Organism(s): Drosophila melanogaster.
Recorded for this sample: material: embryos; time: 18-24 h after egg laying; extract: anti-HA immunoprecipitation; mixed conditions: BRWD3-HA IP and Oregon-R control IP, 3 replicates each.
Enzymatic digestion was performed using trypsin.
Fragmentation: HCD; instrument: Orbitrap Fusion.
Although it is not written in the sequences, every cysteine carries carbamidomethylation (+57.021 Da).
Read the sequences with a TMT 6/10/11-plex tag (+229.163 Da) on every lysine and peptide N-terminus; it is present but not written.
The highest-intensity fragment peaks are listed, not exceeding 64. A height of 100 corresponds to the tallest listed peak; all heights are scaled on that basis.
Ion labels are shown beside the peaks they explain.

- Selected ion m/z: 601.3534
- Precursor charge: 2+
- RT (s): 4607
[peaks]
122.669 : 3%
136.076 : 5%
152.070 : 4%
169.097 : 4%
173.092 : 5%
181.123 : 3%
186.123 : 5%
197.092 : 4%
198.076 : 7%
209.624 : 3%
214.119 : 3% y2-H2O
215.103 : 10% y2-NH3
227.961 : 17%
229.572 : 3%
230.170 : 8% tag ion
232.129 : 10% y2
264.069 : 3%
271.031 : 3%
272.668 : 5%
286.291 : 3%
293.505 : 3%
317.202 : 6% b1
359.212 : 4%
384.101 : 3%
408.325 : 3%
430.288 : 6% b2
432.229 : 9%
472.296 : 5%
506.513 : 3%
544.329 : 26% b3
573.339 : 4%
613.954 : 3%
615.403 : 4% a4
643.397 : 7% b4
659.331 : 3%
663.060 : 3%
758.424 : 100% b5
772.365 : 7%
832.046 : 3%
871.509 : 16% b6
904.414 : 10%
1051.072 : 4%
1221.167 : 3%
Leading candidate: SLNVDIVNV (confident)
Molecular formula: C50[13C]4H93N12[15N]O17
Source protein: Prolyl endopeptidase (Dmel\CG5355, Q9VKW5)
Position in protein: 748-756
Taxon: Drosophila melanogaster
Precursor neutral mass: 1200.692 Da
Order taken from the database: N8-V9